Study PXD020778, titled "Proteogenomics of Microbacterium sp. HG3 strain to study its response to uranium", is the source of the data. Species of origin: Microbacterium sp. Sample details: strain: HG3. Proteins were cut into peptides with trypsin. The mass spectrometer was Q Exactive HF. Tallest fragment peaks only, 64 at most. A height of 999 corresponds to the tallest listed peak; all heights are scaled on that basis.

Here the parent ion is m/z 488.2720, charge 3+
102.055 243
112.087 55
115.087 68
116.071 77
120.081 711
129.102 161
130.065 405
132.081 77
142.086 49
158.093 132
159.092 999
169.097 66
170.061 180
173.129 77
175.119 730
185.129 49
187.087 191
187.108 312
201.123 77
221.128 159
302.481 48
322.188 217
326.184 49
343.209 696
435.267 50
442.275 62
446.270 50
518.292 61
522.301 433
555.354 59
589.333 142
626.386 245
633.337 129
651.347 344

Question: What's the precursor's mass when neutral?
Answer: Taking the proton mass 1.00728 off the m/z and then multiplying by 3 gives 1461.794 Da.

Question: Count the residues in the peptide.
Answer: 12 residues.

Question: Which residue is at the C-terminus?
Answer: Residue: arginine (R).

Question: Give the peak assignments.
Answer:
- 175.119: y1
- 322.188: y2
- 435.267: y3
- 522.301: y4
- 651.347: y5
- 555.354: b5
- 626.386: b6
- 158.093: y1-NH3
- 633.337: y5-H2O
- 173.129: int. SL-CO
- 185.129: int. LA
- 201.123: int. SL
- 102.055: immonium E
- 112.087: immonium R-NH3
- 120.081: immonium F
- 159.092: immonium W

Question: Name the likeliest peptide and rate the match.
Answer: KLALEAWESLFR
Posterior probability: 0.99

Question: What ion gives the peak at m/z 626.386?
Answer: m/z 626.386: b6, the first 6 residues (KLALEA), charge 1+.

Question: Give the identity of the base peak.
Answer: The ion at m/z 159.092 is immonium W, corresponding to the immonium ion of tryptophan.